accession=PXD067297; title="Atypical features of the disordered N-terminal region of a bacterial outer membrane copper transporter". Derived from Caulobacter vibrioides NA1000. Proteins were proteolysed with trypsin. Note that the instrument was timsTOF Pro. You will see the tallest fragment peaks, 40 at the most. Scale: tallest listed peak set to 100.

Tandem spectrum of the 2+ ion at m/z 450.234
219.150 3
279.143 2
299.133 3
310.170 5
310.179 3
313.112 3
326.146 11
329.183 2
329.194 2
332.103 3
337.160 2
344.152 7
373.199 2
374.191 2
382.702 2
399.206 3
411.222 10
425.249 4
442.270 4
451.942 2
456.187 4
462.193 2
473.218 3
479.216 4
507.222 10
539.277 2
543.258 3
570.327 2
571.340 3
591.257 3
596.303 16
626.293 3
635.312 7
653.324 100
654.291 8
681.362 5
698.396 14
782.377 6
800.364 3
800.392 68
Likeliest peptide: VFGGQTYK [confident, 99%]
Modified residues: none
Monoisotopic mass: 898.4549 Da
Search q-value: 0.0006
Protein: Tas protein (CCNA_03777, A0A0H3CEA3)
Residues: 145-152
Measured neutral mass: 898.453 Da
Residues the ladder does not order: Y7-K8
What each peak is:
ion	m/z
a2+	219.150
y2+	310.179
y3+	411.222
y4+	539.277
y5+	596.303
y6-H2O+	635.312
y6+	653.324
y7-H2O+	782.377
y7+	800.392